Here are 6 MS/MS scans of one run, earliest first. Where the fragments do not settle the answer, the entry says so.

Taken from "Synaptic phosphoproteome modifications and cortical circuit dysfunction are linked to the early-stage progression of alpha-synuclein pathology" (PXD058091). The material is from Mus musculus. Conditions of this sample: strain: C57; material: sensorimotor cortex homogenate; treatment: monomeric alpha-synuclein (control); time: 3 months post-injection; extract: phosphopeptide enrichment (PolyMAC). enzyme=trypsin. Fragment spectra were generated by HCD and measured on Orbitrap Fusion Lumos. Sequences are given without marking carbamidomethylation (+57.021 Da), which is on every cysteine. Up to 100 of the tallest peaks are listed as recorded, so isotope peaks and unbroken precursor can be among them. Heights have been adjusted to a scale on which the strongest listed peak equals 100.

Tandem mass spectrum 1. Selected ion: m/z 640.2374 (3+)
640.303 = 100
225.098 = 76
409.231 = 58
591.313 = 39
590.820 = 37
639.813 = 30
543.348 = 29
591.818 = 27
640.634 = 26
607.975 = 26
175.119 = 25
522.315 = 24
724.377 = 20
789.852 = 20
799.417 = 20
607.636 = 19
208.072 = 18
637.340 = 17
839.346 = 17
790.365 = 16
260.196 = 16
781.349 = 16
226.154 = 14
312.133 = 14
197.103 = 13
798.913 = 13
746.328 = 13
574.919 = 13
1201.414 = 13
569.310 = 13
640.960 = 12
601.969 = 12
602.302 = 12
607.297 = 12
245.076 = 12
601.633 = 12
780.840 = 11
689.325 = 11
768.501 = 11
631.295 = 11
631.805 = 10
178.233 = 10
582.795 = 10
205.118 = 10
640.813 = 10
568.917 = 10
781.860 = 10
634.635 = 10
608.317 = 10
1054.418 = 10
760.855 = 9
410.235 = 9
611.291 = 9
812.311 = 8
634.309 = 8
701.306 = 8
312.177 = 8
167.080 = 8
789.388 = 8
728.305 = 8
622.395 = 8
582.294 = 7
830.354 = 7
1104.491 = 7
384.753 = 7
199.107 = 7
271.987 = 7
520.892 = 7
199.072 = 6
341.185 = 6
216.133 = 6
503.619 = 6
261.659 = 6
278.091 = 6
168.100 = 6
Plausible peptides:
1. GS(ph)S(ph)DGRGSDSESDLPHR 0.25
2. GSS(ph)DGRGS(ph)DSESDLPHR 0.20
3. GS(ph)SDGRGS(ph)DSESDLPHR 0.15
4. GSS(ph)DGRGSDS(ph)ESDLPHR 0.15
Fragment assignments for the leading candidate:
- 409.231: y3
- 175.119: y1
- 522.315: y4
- 724.377: y6
- 637.340: y5
- 205.118: y3^2
- 410.235: y3 13C
- 312.177: y2
- 261.659: y4^2

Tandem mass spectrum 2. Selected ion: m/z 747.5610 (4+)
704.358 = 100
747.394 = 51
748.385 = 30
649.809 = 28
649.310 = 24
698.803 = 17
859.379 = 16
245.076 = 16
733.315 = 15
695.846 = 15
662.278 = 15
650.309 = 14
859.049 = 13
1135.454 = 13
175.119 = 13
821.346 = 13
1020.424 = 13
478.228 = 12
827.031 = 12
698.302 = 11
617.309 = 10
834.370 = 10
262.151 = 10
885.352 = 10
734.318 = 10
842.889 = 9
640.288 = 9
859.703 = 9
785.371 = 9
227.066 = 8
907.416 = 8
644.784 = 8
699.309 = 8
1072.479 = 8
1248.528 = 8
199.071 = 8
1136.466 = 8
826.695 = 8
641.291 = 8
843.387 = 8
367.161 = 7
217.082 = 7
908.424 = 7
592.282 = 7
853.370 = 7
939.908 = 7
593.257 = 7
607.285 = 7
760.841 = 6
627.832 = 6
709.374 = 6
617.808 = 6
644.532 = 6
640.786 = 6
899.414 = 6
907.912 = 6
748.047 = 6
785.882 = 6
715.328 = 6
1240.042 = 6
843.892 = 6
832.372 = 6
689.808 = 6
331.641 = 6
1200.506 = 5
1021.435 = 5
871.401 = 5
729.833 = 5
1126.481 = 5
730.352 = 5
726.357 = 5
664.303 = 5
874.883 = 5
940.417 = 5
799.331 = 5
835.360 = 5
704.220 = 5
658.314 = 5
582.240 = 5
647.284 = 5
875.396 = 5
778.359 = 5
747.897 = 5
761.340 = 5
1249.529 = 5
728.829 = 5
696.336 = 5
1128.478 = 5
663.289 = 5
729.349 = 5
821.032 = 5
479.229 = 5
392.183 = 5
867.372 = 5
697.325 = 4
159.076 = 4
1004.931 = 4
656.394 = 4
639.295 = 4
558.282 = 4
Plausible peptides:
1. GTDDS(ph)PKNSQEDLQDRHVSSEEM(ox)MR 0.40
2. GTDDS(ph)PKNSQEDLQDRHVSSEEMM(ox)R 0.35
3. GTDDSPKNS(ph)QEDLQDRHVSSEEM(ox)MR 0.10
Fragment assignments for the leading candidate:
- 175.119: y1
- 821.346: y7-CH4SO
- 698.302: y17^3
- 885.352: y7
- 734.318: y6-CH4SO
- 842.889: y14-CH4SO^2
- 843.387: y14-CH4SO^2 13C
- 607.285: y10-CH4SO^2
- 760.841: y12^2
- 843.892: y14-CH4SO^2 13C2
- 874.883: y14^2
- 582.240: y4
- 647.284: y5-CH4SO
- 761.340: y12^2 13C
- 728.829: y12-CH4SO^2
- 159.076: b2
- 639.295: y10^2

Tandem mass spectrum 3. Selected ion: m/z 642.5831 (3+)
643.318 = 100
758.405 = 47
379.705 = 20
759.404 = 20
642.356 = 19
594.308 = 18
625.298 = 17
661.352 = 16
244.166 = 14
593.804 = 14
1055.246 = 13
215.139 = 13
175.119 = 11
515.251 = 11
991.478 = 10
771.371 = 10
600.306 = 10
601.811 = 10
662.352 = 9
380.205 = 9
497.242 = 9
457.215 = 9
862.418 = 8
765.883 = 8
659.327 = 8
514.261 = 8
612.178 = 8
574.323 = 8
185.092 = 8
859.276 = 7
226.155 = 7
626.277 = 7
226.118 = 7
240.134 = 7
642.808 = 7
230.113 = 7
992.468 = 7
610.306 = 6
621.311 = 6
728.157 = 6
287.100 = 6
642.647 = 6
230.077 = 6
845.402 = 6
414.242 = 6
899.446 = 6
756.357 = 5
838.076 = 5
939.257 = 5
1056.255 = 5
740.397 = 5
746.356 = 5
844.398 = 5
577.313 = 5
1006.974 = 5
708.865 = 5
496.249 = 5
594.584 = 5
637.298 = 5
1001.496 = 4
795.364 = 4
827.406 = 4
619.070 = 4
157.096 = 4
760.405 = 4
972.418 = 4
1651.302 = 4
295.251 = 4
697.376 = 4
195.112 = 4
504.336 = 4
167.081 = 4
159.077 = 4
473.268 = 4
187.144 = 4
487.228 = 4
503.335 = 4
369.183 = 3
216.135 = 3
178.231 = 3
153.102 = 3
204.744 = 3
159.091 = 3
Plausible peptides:
1. TQS(ph)S(ph)SCEDLPSTTQPK 0.30
2. TQS(ph)SS(ph)CEDLPSTTQPK 0.25
3. TQSS(ph)S(ph)CEDLPSTTQPK 0.25
Fragment assignments for the leading candidate:
- 758.405: y7
- 379.705: y7^2
- 759.404: y7 13C
- 661.352: y6
- 244.166: y2
- 1055.246: b8
- 662.352: y6 13C
- 380.205: y7^2 13C
- 574.323: y5
- 226.155: y2-H2O
- 230.113: b2
- 1056.255: b8 13C
- 740.397: y7-H2O
- 760.405: y7 13C2
- 473.268: y4

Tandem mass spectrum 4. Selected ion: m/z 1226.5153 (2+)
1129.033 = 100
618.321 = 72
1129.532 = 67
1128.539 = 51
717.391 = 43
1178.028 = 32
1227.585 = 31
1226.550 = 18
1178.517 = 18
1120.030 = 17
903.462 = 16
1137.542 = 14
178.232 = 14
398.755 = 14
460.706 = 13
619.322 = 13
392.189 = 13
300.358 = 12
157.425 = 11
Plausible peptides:
1. KVLS(ph)DS(ph)EEEEKDADVPGTSTR 0.60
Fragment assignments:
- 618.321: y6
- 717.391: y7
- 903.462: y9
- 619.322: y6 13C

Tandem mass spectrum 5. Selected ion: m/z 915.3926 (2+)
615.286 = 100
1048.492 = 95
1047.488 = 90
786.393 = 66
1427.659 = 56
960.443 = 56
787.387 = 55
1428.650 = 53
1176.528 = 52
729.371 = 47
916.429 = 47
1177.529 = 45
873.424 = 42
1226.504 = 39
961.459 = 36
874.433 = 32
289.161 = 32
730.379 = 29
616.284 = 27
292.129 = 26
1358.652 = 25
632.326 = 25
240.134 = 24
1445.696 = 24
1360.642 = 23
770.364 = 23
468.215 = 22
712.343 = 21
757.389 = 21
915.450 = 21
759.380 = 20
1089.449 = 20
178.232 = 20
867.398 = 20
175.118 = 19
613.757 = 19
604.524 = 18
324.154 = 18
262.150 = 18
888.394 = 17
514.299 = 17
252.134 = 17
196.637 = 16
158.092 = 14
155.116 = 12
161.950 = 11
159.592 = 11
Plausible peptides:
1. ASQSS(ph)LESSSGPPCIRS 0.40
2. ASQS(ph)SLESSSGPPCIRS 0.40
3. AS(ph)QSSLESSSGPPCIRS 0.15
Protein match: Regulating synaptic membrane exocytosis protein 1 (Rims1, Q99NE5)
Location: 1447-1463
Fragment assignments for the leading candidate:
- 615.286: y5-NH3
- 1048.492: y10 13C
- 1047.488: y10
- 786.393: y7
- 1176.528: y11
- 729.371: y6
- 1177.529: y11 13C
- 873.424: y8
- 874.433: y8 13C
- 730.379: y6 13C
- 616.284: y5-NH3 13C
- 712.343: y6-NH3
- 262.150: y2
- 252.134: int GPP

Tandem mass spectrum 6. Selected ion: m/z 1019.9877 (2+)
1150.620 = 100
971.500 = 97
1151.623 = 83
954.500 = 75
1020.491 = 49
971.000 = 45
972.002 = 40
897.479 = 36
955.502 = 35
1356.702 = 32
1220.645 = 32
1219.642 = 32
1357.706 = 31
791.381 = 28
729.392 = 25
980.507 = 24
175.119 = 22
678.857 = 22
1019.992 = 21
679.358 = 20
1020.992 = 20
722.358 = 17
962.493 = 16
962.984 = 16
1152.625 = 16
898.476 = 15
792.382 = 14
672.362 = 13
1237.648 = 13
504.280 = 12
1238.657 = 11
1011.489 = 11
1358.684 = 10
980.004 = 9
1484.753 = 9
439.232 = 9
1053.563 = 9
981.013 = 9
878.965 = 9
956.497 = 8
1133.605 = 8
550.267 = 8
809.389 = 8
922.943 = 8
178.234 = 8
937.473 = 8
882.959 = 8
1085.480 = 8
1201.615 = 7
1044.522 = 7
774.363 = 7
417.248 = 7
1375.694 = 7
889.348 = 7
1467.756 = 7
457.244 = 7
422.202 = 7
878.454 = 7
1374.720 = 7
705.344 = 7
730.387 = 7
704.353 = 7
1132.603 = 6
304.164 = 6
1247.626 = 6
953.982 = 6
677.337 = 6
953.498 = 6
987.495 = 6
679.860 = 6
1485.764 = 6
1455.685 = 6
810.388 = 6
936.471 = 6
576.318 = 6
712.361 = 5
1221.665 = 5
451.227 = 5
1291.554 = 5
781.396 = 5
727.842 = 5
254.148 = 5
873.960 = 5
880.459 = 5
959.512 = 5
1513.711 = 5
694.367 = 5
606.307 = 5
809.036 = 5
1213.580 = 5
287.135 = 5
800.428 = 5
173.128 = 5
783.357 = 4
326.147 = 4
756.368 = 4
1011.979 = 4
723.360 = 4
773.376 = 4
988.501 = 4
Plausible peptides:
1. GQGTLQHS(ph)PVGPAGPASIER 0.99
Protein match: BetaCstF-64 variant 3 (Cstf2, B3V097)
Location: 295-314
Fragment assignments:
- 1150.620: y12
- 971.500: precursor-H3PO4^2 13C
- 1151.623: y12 13C
- 954.500: y10
- 1020.491: precursor^2 13C
- 971.000: precursor-H3PO4^2
- 972.002: precursor-H3PO4^2 13C2
- 897.479: y9
- 955.502: y10 13C
- 1356.702: y14-H3PO4
- 1220.645: y13-H3PO4 13C
- 1219.642: y13-H3PO4
- 1357.706: y14-H3PO4 13C
- 791.381: b8-H3PO4
- 729.392: y7
- 175.119: y1
- 678.857: y14-H3PO4^2
- 1019.992: precursor^2
- 679.358: y14-H3PO4^2 13C
- 1020.992: precursor^2 13C2
- 722.358: b7
- 1152.625: y12 13C2
- 898.476: y9 13C
- 792.382: b8-H3PO4 13C
- 672.362: y6
- 504.280: y4
- 1011.489: precursor-NH3^2
- 1484.753: y15-H3PO4
- 439.232: b5-H2O
- 1053.563: y11
- 1133.605: y12-NH3
- 937.473: y10-NH3
- 1085.480: b10
- 1044.522: b11-H3PO4
- 417.248: y3
- 889.348: b8
- 457.244: b5
- 878.454: y18-H3PO4^2
- 704.353: b7-H2O
- 1132.603: y12-H2O
- 304.164: y2
- 987.495: b10-H3PO4
- 679.860: y14-H3PO4^2 13C2
- 1485.764: y15-H3PO4 13C
- 712.361: y7-NH3
- 727.842: y14^2
- 254.148: int PVG
- 880.459: y9-NH3
- 694.367: a7
- 287.135: y2-NH3
- 800.428: y8
- 783.357: y15-NH3^2
- 326.147: b4-H2O
- 723.360: b7 13C
- 988.501: b10-H3PO4 13C